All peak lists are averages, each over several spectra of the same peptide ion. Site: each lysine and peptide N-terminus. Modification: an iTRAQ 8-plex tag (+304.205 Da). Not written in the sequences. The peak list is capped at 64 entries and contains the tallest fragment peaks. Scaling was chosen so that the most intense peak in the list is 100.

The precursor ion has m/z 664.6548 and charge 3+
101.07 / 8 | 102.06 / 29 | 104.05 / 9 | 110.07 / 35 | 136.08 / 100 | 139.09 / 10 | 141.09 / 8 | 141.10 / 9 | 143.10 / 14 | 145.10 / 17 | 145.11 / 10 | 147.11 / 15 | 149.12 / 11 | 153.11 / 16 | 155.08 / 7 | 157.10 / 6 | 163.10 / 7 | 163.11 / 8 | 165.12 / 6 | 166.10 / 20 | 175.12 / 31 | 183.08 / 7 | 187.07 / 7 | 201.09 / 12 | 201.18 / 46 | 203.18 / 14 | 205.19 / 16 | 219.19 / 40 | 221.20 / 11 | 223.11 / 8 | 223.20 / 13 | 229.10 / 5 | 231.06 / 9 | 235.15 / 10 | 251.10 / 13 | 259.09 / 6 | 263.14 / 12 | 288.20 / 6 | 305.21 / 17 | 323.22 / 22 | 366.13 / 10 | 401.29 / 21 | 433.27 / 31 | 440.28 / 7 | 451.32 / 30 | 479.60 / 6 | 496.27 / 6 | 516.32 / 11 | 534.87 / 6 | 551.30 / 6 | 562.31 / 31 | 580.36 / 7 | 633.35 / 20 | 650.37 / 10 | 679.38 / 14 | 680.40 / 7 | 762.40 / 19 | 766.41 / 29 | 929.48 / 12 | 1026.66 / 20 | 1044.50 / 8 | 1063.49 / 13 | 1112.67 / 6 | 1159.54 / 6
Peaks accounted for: [(175.12, "y1 +R"), (288.20, "y2 +L"), (401.29, "y3 +L"), (516.32, "y4 +D"), (679.38, "y5 +Y"), (766.41, "y6 +S"), (929.48, "y7 +Y"), (1044.50, "y8 +D"), (1159.54, "y9 +D"), (433.27, "b1 +Q"), (562.31, "b2 +E"), (633.35, "b3 +A"), (762.40, "b4 +E"), (1063.49, "b7 +ADD"), (366.13, "int. DYS"), (101.07, "Imm-Q"), (102.06, "Imm-E"), (136.08, "Imm-Y"), (305.21, "tag ion")]
Assignment: QEAEADDYSYDLLR - near certain, 99%
Formula: C79[13C]7H130N21[15N]O32
Calculated monoisotopic mass: 1990.9427 Da
Intensity explained: 42%
Cleavages seen: 13 of 13
Order taken from the database: none

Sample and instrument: Sample source (organism): Escherichia coli. Fragmentation type: HCD.